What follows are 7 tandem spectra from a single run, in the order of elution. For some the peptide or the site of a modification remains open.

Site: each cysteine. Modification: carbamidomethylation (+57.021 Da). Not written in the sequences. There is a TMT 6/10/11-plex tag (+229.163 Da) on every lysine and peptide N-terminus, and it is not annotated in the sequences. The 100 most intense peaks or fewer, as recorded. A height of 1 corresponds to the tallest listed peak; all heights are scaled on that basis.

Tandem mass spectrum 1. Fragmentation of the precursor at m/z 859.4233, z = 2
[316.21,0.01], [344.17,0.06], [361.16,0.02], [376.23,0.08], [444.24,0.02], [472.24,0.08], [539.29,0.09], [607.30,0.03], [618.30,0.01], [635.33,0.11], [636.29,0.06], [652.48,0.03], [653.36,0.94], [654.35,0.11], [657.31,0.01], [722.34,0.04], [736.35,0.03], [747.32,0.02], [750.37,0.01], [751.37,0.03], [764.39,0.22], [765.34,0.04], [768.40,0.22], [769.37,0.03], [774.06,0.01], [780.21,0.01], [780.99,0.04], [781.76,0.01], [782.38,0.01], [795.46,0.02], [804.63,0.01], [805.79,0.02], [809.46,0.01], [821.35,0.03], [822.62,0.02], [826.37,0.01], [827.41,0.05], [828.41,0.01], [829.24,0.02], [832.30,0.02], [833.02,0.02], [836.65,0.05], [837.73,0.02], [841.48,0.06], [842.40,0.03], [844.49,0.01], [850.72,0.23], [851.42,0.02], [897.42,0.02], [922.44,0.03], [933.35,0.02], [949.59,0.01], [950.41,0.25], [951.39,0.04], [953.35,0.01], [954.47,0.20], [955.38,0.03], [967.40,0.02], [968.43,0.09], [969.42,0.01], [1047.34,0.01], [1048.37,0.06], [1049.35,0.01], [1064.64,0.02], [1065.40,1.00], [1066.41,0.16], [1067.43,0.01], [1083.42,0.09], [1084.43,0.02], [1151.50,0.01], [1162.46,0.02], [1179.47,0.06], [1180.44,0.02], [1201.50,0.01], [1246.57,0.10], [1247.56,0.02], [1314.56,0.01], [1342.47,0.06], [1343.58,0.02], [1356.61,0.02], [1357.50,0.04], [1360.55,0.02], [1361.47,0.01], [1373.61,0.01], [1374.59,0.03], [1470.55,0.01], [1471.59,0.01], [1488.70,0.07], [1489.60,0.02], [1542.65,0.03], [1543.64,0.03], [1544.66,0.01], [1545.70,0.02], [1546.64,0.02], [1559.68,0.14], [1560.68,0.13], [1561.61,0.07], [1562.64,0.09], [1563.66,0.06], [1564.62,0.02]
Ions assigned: 344.17 -> b1, 376.23 -> y1, 472.24 -> b2, 539.29 -> y2, 607.30 -> a3, 635.33 -> b3, 653.36 -> y3, 654.35 -> y3 M+1, 736.35 -> a4, 751.37 -> y4-NH3, 764.39 -> b4, 765.34 -> b4 M+1, 768.40 -> y4, 769.37 -> y4 M+1, 821.35 -> b5, 850.72 -> p-H2O^2+, 897.42 -> y5, 922.44 -> a6, 950.41 -> b6, 951.39 -> b6 M+1, 954.47 -> y6, 955.38 -> y6 M+1, 1048.37 -> b7-NH3, 1049.35 -> b7-NH3 M+1, 1065.40 -> b7, 1066.41 -> b7 M+1, 1083.42 -> y7, 1084.43 -> y7 M+1, 1179.47 -> b8, 1180.44 -> b8 M+1, 1246.57 -> y8, 1247.56 -> y8 M+1, 1342.47 -> b9, 1343.58 -> b9 M+1, 1357.50 -> y9-NH3, 1374.59 -> y9
Rank 1: NQYEGEN(+0.98)NYK
Confidence: 0.90
Could also be: NQYEGENN(+0.98)YK (prob. 0.10)
These differ only in where the modification sits.
Modifications: deamidation on N7; Chemical formula: C69[13C]8H114N16[15N]2O26; Mass error: -2.3 ppm; Observed mass: 1716.832 Da; Order not shown by the fragments: none

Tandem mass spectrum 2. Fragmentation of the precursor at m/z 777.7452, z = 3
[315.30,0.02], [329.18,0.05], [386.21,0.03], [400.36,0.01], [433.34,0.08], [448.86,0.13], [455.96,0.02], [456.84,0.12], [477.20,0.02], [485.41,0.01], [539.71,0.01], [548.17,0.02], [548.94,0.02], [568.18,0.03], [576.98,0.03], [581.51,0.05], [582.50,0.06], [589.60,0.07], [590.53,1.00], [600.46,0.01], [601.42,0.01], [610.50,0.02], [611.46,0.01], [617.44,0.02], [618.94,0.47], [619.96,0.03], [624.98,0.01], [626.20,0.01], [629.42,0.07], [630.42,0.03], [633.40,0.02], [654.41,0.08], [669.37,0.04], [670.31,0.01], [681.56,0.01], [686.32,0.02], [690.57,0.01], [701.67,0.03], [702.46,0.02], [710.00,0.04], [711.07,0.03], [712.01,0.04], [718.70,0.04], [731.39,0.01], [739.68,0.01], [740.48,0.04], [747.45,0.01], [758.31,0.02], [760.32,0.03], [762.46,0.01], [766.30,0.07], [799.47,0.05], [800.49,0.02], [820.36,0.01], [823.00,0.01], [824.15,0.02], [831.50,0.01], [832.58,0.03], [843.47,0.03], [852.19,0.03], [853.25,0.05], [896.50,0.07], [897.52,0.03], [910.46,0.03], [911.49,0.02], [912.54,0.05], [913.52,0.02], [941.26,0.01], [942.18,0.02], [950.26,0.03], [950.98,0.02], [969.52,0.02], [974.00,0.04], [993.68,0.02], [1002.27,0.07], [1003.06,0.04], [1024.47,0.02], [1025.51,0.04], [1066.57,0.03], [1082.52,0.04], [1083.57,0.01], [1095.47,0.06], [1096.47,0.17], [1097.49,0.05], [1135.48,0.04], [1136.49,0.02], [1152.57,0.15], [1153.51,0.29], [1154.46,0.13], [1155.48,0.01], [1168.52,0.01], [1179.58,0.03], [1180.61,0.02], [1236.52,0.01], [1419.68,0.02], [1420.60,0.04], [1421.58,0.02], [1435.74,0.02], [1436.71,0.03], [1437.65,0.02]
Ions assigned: 329.18 -> b1, 386.21 -> b2, 433.34 -> y2, 456.84 -> y7^2+, 576.98 -> b11^2+, 590.53 -> y10^2+, 618.94 -> y11^2+, 629.42 -> y4, 630.42 -> y4 M+1, 654.41 -> y12^2+, 799.47 -> y6, 800.49 -> y6 M+1, 910.46 -> b8, 911.49 -> b8 M+1, 912.54 -> y7, 913.52 -> y7 M+1, 969.52 -> y8, 1082.52 -> y9, 1083.57 -> y9 M+1, 1095.47 -> b10, 1152.57 -> b11, 1179.58 -> y10, 1180.61 -> y10 M+1, 1419.68 -> b14
Rank 1: VGP(+15.99)P(+15.99)GPSGNAGPP(+15.99)GP(+15.99)P(+15.99)GPVGK
Confidence: 0.25
Could also be: VGP(+15.99)P(+15.99)GPSGNAGP(+15.99)P(+15.99)GPP(+15.99)GPVGK (prob. 0.05); none of these (prob. 0.70)
These differ only in where the modification sits.
Observed mass: 2330.214 Da

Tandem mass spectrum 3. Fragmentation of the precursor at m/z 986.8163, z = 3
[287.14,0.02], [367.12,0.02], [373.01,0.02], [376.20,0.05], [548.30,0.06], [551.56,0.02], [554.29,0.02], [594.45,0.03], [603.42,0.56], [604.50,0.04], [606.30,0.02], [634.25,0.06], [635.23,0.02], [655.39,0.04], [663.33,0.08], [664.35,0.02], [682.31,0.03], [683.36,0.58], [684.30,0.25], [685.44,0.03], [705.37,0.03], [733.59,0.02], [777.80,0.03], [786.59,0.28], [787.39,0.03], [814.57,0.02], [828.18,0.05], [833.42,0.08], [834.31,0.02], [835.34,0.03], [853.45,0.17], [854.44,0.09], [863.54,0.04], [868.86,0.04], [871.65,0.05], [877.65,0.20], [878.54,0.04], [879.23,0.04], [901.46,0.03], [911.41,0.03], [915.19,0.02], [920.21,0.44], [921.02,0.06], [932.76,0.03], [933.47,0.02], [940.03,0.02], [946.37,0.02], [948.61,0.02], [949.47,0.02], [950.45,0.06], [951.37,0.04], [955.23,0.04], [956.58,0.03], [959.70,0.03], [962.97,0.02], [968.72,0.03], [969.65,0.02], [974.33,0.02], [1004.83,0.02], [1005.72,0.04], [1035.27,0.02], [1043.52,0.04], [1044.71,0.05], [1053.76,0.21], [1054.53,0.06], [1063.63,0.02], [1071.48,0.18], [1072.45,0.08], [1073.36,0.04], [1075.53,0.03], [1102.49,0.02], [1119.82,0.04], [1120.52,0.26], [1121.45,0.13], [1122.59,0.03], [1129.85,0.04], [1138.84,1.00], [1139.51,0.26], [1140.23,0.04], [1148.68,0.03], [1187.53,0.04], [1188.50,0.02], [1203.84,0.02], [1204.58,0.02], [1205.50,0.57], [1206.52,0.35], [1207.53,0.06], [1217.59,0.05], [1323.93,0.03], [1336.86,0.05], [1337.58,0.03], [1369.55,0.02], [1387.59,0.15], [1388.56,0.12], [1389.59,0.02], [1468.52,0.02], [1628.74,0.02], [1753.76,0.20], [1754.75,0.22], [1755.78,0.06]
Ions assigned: 287.14 -> b1, 376.20 -> y1, 548.30 -> y3, 554.29 -> b4, 603.42 -> y10^2+, 663.33 -> y4, 664.35 -> y4 M+1, 683.36 -> b5, 684.30 -> b5 M+1, 786.59 -> y14^2+, 833.42 -> y6, 834.31 -> y6 M+1, 835.34 -> b7-H2O, 853.45 -> b7, 854.44 -> b7 M+1, 877.65 -> b17^2+, 920.21 -> y17^2+, 950.45 -> b8, 951.37 -> b8 M+1, 1053.76 -> y20^2+, 1075.53 -> y9-NH3, 1102.49 -> b10-H2O, 1120.52 -> b10, 1121.45 -> b10 M+1, 1138.84 -> y22^2+, 1139.51 -> b23-H2O^2+, 1148.68 -> b23^2+, 1187.53 -> y10-H2O, 1205.50 -> y10, 1206.52 -> y10 M+1, 1217.59 -> b11, 1387.59 -> b13, 1388.56 -> b13 M+1, 1628.74 -> y15, 1753.76 -> b17, 1754.75 -> b17 M+1
Rank 1: GPP(+15.99)GEP(+15.99)GPP(+15.99)GPP(+15.99)GPP(+15.99)GVP(+15.99)GSDGIDGDK
Confidence: 0.65
Could also be: none of these (prob. 0.35)
Observed mass: 2957.427 Da

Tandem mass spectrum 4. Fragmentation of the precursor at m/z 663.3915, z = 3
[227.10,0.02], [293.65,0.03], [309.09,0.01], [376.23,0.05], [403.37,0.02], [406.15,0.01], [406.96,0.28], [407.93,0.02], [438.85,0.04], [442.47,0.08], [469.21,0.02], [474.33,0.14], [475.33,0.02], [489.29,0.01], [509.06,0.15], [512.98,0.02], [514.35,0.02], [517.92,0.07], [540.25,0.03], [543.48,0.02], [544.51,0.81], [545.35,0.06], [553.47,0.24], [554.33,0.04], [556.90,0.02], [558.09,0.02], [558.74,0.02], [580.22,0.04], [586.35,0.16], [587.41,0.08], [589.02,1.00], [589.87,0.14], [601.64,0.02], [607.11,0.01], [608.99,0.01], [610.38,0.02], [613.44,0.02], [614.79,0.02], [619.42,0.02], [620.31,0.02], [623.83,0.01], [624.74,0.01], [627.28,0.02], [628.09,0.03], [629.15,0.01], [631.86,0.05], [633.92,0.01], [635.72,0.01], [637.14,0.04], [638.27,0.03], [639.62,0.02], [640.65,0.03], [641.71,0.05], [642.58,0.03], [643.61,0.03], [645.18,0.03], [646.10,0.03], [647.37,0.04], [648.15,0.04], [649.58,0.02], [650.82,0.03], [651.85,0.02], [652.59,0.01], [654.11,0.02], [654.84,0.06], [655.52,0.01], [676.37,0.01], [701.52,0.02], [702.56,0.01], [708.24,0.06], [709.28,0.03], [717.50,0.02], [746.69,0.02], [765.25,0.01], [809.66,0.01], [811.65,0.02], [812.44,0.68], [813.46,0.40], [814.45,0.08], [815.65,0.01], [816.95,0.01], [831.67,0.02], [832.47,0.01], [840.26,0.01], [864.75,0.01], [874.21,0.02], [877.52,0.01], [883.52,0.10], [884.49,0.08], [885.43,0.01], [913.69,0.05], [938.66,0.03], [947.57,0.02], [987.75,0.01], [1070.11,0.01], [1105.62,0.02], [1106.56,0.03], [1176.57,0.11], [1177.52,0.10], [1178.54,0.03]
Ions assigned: 293.65 -> y3^2+, 376.23 -> y1, 406.96 -> y5^2+, 438.85 -> b8^2+, 474.33 -> b9^2+, 509.06 -> b10-H2O^2+, 517.92 -> b10^2+, 540.25 -> b4, 544.51 -> b11-H2O^2+, 553.47 -> b11^2+, 586.35 -> y3, 587.41 -> y3 M+1, 589.02 -> b12^2+, 708.24 -> b6, 709.28 -> b6 M+1, 812.44 -> y5, 813.46 -> y5 M+1, 883.52 -> y6, 947.57 -> b9, 1176.57 -> b12, 1177.52 -> b12 M+1
Rank 1: PAAAPAPAASAAPEPLK
Confidence: 0.99
Could also be: nothing close
Modifications: only the fixed ones; Chemical formula: C85[13C]8H152N20[15N]2O25; Mass error: +0.9 ppm; Protein: Myosin light chain 4 (Myl4, P09541); Observed mass: 1987.153 Da; Order not shown by the fragments: P1-A4, P5-A6, P7-A8, P13-E14, P15-L16

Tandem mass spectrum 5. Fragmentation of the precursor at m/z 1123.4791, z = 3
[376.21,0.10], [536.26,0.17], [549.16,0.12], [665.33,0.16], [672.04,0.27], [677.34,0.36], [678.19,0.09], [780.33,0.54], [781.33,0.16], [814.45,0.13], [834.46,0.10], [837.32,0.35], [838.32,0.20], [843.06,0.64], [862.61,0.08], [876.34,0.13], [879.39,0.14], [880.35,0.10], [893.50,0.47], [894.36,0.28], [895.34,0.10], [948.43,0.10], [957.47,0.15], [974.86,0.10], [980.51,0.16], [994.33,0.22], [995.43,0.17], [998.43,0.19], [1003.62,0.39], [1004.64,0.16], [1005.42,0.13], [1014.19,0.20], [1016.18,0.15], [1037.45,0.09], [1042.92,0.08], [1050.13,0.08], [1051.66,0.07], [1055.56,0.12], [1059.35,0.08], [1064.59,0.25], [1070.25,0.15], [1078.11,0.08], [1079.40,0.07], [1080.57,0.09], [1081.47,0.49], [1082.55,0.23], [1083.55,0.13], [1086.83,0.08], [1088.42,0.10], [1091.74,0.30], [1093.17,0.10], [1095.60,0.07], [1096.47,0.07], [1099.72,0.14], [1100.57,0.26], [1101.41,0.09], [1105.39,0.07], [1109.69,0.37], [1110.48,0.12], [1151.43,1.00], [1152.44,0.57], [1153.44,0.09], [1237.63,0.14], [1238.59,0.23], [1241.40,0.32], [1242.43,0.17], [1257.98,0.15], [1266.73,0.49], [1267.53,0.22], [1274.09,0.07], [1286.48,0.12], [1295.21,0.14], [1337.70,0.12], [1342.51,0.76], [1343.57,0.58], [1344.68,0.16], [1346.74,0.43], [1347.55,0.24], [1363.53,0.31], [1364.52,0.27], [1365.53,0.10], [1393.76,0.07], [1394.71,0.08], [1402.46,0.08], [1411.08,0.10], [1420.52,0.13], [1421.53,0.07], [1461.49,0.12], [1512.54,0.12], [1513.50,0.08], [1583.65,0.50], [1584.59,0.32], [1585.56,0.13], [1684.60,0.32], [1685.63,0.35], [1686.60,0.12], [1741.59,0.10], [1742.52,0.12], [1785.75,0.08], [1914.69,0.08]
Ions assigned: 376.21 -> y1, 536.26 -> y2, 549.16 -> b3, 665.33 -> y3, 672.04 -> y9^2+, 677.34 -> b4, 678.19 -> b4 M+1, 780.33 -> y4, 781.33 -> y4 M+1, 814.45 -> y12^2+, 837.32 -> b5, 838.32 -> b5 M+1, 843.06 -> y13^2+ or b13^2+, 876.34 -> b6-H2O, 879.39 -> y5, 880.35 -> y5 M+1, 893.50 -> y14^2+, 948.43 -> b16-H2O^2+, 957.47 -> b16^2+, 974.86 -> y15^2+, 994.33 -> y6, 995.43 -> y6 M+1, 1003.62 -> y16^2+, 1014.19 -> b17^2+, 1055.56 -> b18-H2O^2+, 1064.59 -> b18^2+, 1081.47 -> y7, 1082.55 -> y7 M+1, 1100.57 -> y18-H2O^2+, 1109.69 -> y18^2+, 1151.43 -> b8, 1152.44 -> b8 M+1, 1241.40 -> y8, 1242.43 -> y8 M+1, 1266.73 -> y21^2+, 1295.21 -> b22^2+, 1342.51 -> y9, 1343.57 -> y9 M+1, 1346.74 -> y22^2+, 1363.53 -> b10, 1364.52 -> b10 M+1, 1402.46 -> b11-H2O, 1420.52 -> b11, 1421.53 -> b11 M+1, 1512.54 -> y25^2+ or y11, 1583.65 -> b12, 1584.59 -> b12 M+1, 1684.60 -> b13 or y13, 1741.59 -> b14, 1742.52 -> b14 M+1, 1785.75 -> y14
Rank 1: DGFQCGPCPDGYTGN(+0.98)GITCSDVDECK
Confidence: 0.90
Could also be: nothing close
Modifications: deamidation on N15; Chemical formula: C132[13C]8H212N34[15N]2O52S4; Mass error: +0.3 ppm; Protein: Thrombospondin-4 (Thbs4, Q9Z1T2); Observed mass: 3367.415 Da; Order not shown by the fragments: D1-F3, G6-C8, P9-D10, T13-G14, N15-G16

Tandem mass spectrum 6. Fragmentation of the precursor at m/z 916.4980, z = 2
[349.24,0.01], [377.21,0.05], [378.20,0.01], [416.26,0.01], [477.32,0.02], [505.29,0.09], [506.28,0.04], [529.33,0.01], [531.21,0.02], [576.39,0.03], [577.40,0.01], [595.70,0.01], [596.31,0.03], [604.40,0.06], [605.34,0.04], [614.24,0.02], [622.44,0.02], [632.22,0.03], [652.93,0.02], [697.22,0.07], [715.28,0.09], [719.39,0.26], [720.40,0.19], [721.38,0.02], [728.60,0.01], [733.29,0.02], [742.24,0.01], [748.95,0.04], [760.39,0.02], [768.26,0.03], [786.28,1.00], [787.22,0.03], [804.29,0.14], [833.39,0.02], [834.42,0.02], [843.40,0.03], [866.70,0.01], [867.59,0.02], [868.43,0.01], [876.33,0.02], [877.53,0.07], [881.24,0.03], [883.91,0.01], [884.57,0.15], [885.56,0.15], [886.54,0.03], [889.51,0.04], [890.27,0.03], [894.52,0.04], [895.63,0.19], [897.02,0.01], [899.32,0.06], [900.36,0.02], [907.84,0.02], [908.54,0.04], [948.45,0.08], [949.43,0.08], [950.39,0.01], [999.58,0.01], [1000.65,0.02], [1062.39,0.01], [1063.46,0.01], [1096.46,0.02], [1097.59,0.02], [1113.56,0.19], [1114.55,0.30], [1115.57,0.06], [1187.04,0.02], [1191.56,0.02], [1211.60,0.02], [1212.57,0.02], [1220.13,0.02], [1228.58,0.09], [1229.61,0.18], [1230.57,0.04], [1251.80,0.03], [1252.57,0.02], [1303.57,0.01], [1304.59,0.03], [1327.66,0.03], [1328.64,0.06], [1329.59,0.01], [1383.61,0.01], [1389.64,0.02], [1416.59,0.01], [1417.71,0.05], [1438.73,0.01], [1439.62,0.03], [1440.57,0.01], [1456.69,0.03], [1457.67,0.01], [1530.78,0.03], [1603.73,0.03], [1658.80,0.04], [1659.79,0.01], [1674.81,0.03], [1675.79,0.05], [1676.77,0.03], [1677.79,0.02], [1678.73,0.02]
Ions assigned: 377.21 -> b1, 378.20 -> b1 M+1, 416.26 -> y3, 505.29 -> b2, 506.28 -> b2 M+1, 529.33 -> y4, 576.39 -> a3, 604.40 -> b3, 719.39 -> b4, 884.57 -> y7, 948.45 -> b6, 1113.56 -> y9, 1211.60 -> y10-NH3, 1228.58 -> y10, 1327.66 -> y11
Rank 1: FQVN(+0.98)NDNQLLLQR
Confidence: 0.98
Could also be: nothing close
Modifications: deamidation on N4; Chemical formula: C77[13C]4H131N22[15N]O25; Mass error: +1.3 ppm; Protein: Alpha-2-macroglobulin-P (A2m, Q6GQT1); Observed mass: 1830.981 Da; Order not shown by the fragments: N5-D6, N7-L9, L11-R13

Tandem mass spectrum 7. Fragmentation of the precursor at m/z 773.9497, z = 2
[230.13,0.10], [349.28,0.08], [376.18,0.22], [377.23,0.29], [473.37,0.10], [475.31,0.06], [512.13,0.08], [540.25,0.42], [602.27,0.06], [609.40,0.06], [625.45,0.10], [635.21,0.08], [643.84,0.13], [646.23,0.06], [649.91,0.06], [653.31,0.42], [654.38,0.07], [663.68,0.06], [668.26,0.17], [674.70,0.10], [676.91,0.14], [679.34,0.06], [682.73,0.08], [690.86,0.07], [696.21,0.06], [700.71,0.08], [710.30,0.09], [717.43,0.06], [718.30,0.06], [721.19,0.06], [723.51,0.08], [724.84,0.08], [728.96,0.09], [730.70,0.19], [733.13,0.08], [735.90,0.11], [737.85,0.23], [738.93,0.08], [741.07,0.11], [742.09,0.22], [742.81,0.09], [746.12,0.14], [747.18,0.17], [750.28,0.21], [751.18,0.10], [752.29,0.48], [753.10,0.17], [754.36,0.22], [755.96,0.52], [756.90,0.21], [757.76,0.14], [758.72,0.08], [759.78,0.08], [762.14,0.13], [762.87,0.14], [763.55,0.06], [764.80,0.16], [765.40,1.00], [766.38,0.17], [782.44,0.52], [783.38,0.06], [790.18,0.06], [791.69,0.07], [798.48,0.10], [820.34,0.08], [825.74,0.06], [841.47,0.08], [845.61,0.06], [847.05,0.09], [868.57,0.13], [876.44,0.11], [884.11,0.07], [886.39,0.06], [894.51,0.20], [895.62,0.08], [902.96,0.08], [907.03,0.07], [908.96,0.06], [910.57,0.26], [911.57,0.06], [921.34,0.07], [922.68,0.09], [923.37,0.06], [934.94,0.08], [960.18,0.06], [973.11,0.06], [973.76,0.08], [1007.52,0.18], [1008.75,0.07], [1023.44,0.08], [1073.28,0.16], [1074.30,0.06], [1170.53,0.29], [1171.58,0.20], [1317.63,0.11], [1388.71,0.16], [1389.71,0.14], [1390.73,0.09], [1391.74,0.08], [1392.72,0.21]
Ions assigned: 349.28 -> a1, 376.18 -> y1, 377.23 -> b1, 540.25 -> b2, 625.45 -> a3, 653.31 -> b3, 654.38 -> b3 M+1, 754.36 -> a4, 764.80 -> p-H2O^2+, 765.40 -> y4, 766.38 -> y4 M+1, 782.44 -> b4, 783.38 -> b4 M+1, 876.44 -> y5-H2O, 894.51 -> y5, 895.62 -> y5 M+1, 1007.52 -> y6, 1170.53 -> y7
Rank 1: FYLEP(+15.99)YLK
Confidence: 0.70
Could also be: none of these (prob. 0.30)
Observed mass: 1545.885 Da

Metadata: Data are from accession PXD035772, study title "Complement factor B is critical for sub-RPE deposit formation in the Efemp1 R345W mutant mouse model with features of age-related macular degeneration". This one is from Mus musculus. Proteins were proteolysed with trypsin. MS instrument: Orbitrap Fusion Lumos | fragmentation: CID. Fragment m/z values are accurate only to about 0.5.